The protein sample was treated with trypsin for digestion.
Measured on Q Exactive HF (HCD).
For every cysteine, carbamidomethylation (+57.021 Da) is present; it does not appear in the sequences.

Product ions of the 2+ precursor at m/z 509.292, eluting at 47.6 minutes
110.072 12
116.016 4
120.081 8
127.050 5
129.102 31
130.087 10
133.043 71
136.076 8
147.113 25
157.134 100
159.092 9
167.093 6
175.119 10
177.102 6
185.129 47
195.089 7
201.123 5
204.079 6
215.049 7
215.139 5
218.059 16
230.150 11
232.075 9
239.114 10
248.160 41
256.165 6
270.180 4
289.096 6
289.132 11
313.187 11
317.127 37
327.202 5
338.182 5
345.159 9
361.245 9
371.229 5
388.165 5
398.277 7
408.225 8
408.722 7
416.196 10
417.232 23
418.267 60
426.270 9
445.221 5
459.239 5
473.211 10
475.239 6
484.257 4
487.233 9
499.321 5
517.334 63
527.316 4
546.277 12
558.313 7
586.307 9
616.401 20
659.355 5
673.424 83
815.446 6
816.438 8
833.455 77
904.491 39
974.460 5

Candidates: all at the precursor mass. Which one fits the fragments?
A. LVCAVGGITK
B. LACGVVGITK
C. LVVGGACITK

LACGVVGITK, candidate B. Ion matches (b and y): 5 for A, 12 for B and 5 for C.

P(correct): 0.99
Ion assignments:
129.102	y1-H2O
130.087	y1-NH3
133.043	C(cam) immonium
147.113	y1
157.134	a2
185.129	b2
204.079	internal AC-CO
215.139	internal IT
218.059	internal CG
230.150	y2-H2O
232.075	internal AC
248.160	y2
256.165	internal GVV
270.180	internal VGI
289.096	internal ACG
313.187	internal GVVG
317.127	internal CGV
345.159	b3
361.245	y3
371.229	internal VGIT
388.165	internal ACGV
408.225	y8-H2O^2
408.722	y8-NH3^2
416.196	internal CGVV
417.232	y8^2
418.267	y4
499.321	y5-H2O
517.334	y5
616.401	y6
673.424	y7
815.446	y8-H2O
833.455	y8
904.491	y9